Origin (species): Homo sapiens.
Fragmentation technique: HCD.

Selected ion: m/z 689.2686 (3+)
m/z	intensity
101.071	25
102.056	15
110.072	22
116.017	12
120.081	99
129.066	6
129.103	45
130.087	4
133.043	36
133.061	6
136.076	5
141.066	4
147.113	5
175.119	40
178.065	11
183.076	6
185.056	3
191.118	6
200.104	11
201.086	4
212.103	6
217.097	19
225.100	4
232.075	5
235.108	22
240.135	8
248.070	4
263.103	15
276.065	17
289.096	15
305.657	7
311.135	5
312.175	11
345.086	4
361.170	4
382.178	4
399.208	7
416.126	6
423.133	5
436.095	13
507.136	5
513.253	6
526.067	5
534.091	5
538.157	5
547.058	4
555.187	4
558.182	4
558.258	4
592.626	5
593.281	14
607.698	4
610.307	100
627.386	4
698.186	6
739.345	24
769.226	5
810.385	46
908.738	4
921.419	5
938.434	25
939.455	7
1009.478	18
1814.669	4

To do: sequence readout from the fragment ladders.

Precursor (3+) at m/z 689.2686: neutral mass 2064.784 Da.

In the y series, reading runs from the C-terminus and begins at water plus a proton (19.018):
y1 175.119: +156.101 = R
y2 312.175: +137.056 = H
y3 399.208: +87.033 = S
y4 513.253: +114.045 = N
y5 610.307: +97.054 = P
y6 739.345: +129.038 = E
y7 810.385: +71.040 = A
y8 938.434: +128.049 = Q
y9 1009.478: +71.044 = A
What remains between the final y ion and the whole peptide (MH+)? 1056.31 = a gap of unknown composition

b series, N-terminal end first, starting from the mass of a proton (1.007):
b2 263.103: +262.096 = a gap (could be D + F, or M + M, in either order)
b3 423.133: +160.030 = C(+57.02)
b4 538.157: +115.024 = D
b5 698.186: +160.029 = C(+57.02)
b6 769.226: +71.040 = A

Given the precursor mass, the b ion at 769.226 and the y ion at 1009.478 break bonds that are 288.09 apart: a gap (could be C(+57.02) + Q, in either order)

What the steps support is <262.096>C(+57.02)DC(+57.02)A<288.09>AQAEPNSHR; they leave the rest open.

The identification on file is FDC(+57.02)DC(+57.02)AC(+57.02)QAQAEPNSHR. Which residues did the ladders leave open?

262.096: FD, 262.095 by calculation
288.09: C(+57.02)Q, 288.089 by calculation
Its calculated mass is 2064.784 Da, and the precursor gives 2064.784.

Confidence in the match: confident, 99%
Peaks accounted for: imm. Q 101.071, imm. E 102.056, imm. H 110.072, imm. F 120.081, imm. C(cam) 133.043, y1 175.119, int(AE-H2O) 183.076, int(QA) 200.104, int(AE) 201.086, int(PN) 212.103, int(SH) 225.100, int(C(+57.02)A) 232.075, a2 235.108, int(DC(+57.02)-CO) 248.070, b2 263.103, int(DC(+57.02)) 276.065, int(C(+57.02)Q) 289.096, y5 2+ 305.657, y2 312.175, y6-H2O 2+ 361.170, y3-NH3 382.178, y3 399.208, b3 423.133, int(C(+57.02)DC(+57.02)) 436.095, y4 513.253, b4 538.157, y5-NH3 593.281, y5 610.307, b5 698.186, y6 739.345, b6 769.226, y7 810.385, y8-NH3 921.419, y8 938.434, y9 1009.478